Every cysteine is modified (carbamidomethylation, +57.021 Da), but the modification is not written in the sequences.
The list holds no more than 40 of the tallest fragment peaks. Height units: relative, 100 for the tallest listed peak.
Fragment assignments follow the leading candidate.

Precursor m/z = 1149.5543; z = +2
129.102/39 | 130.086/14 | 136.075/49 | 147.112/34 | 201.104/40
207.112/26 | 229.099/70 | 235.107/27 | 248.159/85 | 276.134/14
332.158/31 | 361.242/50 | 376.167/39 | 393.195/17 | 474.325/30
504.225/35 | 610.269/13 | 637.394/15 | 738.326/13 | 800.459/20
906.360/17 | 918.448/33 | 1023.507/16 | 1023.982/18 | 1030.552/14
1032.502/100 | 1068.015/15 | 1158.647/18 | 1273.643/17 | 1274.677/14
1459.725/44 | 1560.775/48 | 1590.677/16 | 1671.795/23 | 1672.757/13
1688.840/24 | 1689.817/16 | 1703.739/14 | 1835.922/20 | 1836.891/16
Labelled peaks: y1 +K at 147.11; y2 +T at 248.16; y3 +L at 361.24; y4 +L at 474.33; y5 +Y at 637.39; y6 +Y at 800.46; y8 +TE at 1030.55; y9 +K at 1158.65; y10 +D at 1273.64; y12 +GE at 1459.73; y13 +T at 1560.78; y14 +Q at 1688.84; y15 +F at 1835.92; y15++ at 918.45; y17++ +PM at 1032.50; y18++ +A at 1068.02; b2 +YA at 235.11; b3 +P at 332.16; b5 +MF at 610.27; b6 +Q at 738.33; y1-H2O at 129.10; y1-NH3 at 130.09; y14-NH3 at 1671.80; y17-H2O++ at 1023.51; y17-NH3++ at 1023.98; a2 at 207.11; int(PM-CO) at 201.10; int(PM) at 229.10; int(FQ) at 276.13; int(PMF) at 376.17; int(PMFQ) at 504.23; imm. Y at 136.08
Proposed sequence: YAPMFQTGEDKTEYYLLTK, confident, 99%
Precursor mass error: +0.6 ppm; Intensity explained: 89%; Backbone bonds with an ion: 16 of 18; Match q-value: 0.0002; Stretches of unproven order: G8-E9, T12-E13

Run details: Sample details: organism: human gut metagenome; material: feces (ex vivo cultured gut microbiota). Protease for the digest: trypsin. Run on Orbitrap Exploris 480, fragmented with HCD.